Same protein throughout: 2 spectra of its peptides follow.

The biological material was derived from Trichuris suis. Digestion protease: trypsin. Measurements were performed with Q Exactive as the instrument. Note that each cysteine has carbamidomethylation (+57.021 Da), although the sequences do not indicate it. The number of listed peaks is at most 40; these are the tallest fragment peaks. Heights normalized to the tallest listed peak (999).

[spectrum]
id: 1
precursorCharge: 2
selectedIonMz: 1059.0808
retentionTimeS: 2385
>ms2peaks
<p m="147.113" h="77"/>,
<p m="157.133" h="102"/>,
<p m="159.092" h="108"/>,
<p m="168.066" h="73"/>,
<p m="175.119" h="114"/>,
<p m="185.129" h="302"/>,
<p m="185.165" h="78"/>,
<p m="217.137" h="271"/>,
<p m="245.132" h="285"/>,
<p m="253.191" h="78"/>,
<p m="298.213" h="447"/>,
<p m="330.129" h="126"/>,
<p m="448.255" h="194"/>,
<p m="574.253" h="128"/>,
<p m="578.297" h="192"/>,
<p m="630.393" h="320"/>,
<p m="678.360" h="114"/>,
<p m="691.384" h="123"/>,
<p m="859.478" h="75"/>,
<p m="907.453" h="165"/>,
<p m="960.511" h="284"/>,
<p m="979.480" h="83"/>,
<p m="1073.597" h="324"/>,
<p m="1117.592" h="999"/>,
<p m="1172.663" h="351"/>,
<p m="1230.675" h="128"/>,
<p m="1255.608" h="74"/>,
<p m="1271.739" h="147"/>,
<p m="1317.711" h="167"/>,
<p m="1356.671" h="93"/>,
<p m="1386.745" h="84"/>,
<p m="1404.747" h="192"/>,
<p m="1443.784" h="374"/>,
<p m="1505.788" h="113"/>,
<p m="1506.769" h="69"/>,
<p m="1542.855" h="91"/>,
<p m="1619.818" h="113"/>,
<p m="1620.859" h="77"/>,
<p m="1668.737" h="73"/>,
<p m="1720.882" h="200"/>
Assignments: 147.113: y1, 578.297: y5, 691.384: y6, 907.453: y8, 1117.592: y10, 1230.675: y11, 1317.711: y12, 1404.747: y13, 1505.788: y14, 1720.882: y16, 185.129: b2, 298.213: b3, 157.133: a2
Proposed peptide: ALLVTNTSSLPLSEICASLK
Match confidence: secure
Probable second peptide in the scan: MLVDDVGDVVITNDGATILR, 2+, precursor 1058.55. Ions: 175.119: y1, 245.132: b2, 574.253: b5, 630.393: y6, 960.511: y9, 1073.597: y10, 1172.663: y11, 1271.739: y12, 1443.784: y14, 1542.855: y15

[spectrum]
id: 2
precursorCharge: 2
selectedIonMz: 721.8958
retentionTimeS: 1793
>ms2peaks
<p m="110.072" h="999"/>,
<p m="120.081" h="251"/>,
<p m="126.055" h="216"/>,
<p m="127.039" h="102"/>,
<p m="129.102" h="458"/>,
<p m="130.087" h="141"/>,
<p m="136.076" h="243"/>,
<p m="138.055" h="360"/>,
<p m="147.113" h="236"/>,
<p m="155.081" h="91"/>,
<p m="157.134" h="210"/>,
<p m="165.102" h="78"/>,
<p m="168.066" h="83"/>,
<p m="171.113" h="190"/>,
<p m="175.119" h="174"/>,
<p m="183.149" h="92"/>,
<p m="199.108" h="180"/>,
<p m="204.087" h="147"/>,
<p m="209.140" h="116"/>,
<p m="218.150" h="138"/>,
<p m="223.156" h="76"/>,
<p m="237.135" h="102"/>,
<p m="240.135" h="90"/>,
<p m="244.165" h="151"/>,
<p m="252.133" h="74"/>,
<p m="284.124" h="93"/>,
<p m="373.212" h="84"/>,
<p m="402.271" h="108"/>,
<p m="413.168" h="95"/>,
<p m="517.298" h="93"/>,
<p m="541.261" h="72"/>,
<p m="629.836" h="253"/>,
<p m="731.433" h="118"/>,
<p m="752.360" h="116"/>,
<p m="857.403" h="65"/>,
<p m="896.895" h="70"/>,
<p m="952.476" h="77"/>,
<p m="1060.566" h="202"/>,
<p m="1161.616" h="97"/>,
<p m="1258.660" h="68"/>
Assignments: 147.113: y1, 218.150: y2, 402.271: y4, 517.298: y5, 731.433: y7, 1060.566: y10, 1161.616: y11, 1258.660: y12, 629.836: y12(2+), 129.102: y1-18, 130.087: y1-17, 157.134: a2
Proposed peptide: ALPTSNQTIDALAK
Match confidence: secure

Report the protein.
PDZ domain-containing protein (M514_17550, A0A085NL54).

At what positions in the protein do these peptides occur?
ALLVTNTSSLPLSEICASLK (497-516), ALPTSNQTIDALAK (541-554).

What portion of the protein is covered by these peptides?
The peptides include 34 of the 1078 residues of the protein (3%).